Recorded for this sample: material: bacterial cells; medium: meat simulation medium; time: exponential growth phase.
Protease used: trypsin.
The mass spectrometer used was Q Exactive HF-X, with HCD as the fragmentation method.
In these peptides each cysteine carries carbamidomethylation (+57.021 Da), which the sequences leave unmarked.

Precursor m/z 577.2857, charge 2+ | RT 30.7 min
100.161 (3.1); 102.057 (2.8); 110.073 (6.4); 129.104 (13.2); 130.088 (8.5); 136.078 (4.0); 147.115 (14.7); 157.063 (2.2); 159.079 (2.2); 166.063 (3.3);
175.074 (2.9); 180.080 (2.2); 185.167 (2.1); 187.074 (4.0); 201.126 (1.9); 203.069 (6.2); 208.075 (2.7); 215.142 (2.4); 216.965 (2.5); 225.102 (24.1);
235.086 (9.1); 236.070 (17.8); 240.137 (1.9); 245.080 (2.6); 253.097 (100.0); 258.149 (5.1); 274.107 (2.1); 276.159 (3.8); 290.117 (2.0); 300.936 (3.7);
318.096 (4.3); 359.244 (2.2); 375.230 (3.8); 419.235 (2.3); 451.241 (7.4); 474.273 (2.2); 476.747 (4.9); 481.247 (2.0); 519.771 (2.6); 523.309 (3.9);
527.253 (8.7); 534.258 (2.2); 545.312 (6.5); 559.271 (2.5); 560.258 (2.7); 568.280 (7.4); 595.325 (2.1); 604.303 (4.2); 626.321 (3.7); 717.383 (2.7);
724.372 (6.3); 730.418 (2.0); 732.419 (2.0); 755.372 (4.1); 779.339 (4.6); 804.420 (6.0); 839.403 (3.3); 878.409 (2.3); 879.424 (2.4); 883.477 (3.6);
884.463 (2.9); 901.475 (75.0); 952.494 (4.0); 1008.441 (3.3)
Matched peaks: y1 +K 147.115; y2 +E 276.159; y3 +V 375.230; y5 +ND 604.303; y6 +I 717.383; y7 +S 804.420; y8 +P 901.475; y8++ 451.241; y9++ +H 519.771; b2 +DH 253.097; b7 779.339; b8 +V 878.409; y1-H2O 129.104; y1-NH3 130.088; y2-H2O 258.149; b2-H2O 235.086; a2 225.102; parent-H2O++ 568.280; internal SI 201.126; internal PSIND 527.253; internal PSINDV 626.321; immonium E 102.057; immonium H 110.073
Peptide: DHPSINDVEK - very strong
Modifications: none
Calculated mass: 1152.5411 Da
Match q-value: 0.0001
Protein: Ribosome maturation factor RimM (rimM, A0AAW9K891)
Taxon: Carnobacterium maltaromaticum
Measured neutral mass: 1152.557 Da
Residues the ladder does not order: N6-D7